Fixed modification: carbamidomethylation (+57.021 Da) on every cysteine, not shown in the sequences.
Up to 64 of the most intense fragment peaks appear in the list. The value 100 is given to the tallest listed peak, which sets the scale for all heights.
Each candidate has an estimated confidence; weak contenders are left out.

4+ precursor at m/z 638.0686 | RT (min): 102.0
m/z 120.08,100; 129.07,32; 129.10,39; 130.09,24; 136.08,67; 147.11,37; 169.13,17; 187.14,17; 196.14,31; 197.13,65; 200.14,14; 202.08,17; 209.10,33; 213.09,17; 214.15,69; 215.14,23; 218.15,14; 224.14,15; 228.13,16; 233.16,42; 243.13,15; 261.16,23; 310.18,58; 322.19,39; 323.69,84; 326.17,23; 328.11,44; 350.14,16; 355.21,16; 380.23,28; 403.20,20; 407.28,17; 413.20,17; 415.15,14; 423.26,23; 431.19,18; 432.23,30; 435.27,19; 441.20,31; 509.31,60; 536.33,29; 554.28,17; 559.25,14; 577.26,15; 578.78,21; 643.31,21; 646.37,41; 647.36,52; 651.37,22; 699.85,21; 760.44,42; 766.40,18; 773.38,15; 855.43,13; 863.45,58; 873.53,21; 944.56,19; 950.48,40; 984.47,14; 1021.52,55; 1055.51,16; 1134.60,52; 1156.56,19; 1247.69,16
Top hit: EGYVQISNIFLETAENEKEHAK
Confidence: 99%
Formula: C112H173N29O39; Bonds covered: 12 of 21; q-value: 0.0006; Order not shown by the fragments: E1-Y3, V4-Q5, I6-I9, N16-E19
Annotated peaks: 147.11 -> y1 +K; 218.15 -> y2 +A; 355.21 -> y3 +H; 855.43 -> y7; 984.47 -> y8 +E; 1055.51 -> y9 +A; 1156.56 -> y10 +T; 578.78 -> y10 2+; 643.31 -> y11 2+ +E; 699.85 -> y12 2+ +L; 773.38 -> y13 2+ +F; 350.14 -> b3 +EGY; 577.26 -> b5 +VQ; 129.10 -> y1-H2O; 130.09 -> y1-NH3; 200.14 -> y2-H2O; 431.19 -> b4-H2O; 559.25 -> b5-H2O; 120.08 -> Imm-F; 136.08 -> Imm-Y

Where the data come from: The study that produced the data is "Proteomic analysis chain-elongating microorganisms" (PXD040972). Recorded for this sample: organism: Clostridium kluyveri-dominated enrichment culture; material: cell pellet; medium: mineral medium. Proteins were proteolysed with trypsin. MS2 spectra: HCD, acquired on Q Exactive.